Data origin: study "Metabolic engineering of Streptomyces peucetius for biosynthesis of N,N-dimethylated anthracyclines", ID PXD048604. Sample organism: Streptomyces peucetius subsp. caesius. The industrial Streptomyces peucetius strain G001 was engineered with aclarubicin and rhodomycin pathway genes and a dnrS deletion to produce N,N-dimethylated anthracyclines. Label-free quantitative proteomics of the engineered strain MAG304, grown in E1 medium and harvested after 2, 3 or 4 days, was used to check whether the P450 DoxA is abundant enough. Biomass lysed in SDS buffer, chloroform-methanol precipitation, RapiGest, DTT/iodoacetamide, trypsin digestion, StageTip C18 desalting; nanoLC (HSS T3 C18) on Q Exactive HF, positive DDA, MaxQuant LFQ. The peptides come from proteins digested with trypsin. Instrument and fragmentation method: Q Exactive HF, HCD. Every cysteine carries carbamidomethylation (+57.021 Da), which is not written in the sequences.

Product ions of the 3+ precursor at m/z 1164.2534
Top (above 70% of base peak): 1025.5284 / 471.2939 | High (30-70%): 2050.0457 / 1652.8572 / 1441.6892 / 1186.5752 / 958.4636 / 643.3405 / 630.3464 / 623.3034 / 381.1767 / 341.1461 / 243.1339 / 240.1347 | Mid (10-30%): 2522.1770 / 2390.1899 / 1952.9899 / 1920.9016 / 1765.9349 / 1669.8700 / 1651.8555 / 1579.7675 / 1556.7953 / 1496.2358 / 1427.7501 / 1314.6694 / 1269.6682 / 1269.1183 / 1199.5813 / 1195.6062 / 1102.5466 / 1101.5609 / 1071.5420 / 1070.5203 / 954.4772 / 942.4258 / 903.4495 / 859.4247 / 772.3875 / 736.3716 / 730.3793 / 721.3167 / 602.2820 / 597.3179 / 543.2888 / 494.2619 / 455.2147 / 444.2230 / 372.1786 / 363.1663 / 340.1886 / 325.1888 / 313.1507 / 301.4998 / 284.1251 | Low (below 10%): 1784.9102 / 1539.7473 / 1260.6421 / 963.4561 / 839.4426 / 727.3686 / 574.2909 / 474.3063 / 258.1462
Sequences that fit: {"[Acetyl]-SIEKPEIDFPGGEPPADLEIKDIWEGDGPVAK": 0.99}
Precursor mass error: +5.5 ppm
Share of listed intensity explained: 75%
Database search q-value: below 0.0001
Neutral mass: 3489.738 Da
Residues whose order the peaks leave open: S1-I2, E6-I7, P10-E13, P15-A16, G26-D27, G28-K32
Explained peaks: 471.2939 = y5+ | 643.3405 = y7+ | 772.3875 = y8+ | 958.4636 = y9+ | 1071.5420 = y10+ | 1186.5752 = y11+ | 1314.6694 = y12+ | 1427.7501 = y13+ | 1556.7953 = y14+ | 1669.8700 = y15+ | 1784.9102 = y16+ | 1952.9899 = y18+ | 2050.0457 = y19+ | 1025.5284 = y19++ | 2390.1899 = y23+ | 1195.6062 = y23++ | 1269.1183 = y24++ | 1496.2358 = y28++ | 243.1339 = b2+ | 372.1786 = b3+ | 597.3179 = b5+ | 839.4426 = b7+ | 954.4772 = b8+ | 1101.5609 = b9+ | 1441.6892 = b13+ | 1651.8555 = y15-H2O+ | 1652.8572 = y15-NH3+ | 240.1347 = int EK-H2O | 258.1462 = int EK | 284.1251 = int GEP | 325.1888 = int GPVA | 340.1886 = int PEI | 341.1461 = int PGGE | 381.1767 = int GEPP | 455.2147 = int PEID | 494.2619 = int PPADL | 543.2888 = int KDIW | 602.2820 = int PEIDF | 623.3034 = int PPADLE